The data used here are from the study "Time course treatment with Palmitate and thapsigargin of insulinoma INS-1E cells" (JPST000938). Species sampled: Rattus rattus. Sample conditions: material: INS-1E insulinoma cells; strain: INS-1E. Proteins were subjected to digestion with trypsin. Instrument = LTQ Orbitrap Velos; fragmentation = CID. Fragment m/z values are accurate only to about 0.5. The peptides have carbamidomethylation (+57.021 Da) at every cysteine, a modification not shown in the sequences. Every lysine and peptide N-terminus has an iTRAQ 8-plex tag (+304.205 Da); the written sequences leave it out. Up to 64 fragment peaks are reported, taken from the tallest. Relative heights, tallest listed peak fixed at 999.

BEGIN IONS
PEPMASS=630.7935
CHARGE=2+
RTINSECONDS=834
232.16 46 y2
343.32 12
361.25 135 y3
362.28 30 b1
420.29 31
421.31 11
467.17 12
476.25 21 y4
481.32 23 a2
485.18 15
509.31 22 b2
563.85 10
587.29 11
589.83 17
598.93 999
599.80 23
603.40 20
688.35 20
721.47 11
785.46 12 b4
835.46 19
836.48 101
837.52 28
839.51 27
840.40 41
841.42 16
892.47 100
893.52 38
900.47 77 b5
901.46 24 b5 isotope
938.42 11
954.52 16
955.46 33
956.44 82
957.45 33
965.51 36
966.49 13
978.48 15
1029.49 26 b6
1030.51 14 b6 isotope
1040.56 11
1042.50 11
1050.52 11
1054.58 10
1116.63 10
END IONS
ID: GFM(ox)EDEGR
Assignment confidence: high, 90%
Molecular formula: C45[13C]7H81N14[15N]O19S | Theoretical neutral mass: 1259.5759 Da | Share of listed intensity explained: 19% | Bond coverage: 5 of 7 | Measured neutral mass: 1259.572 Da | Order not shown by the fragments: M3-E4, G7-R8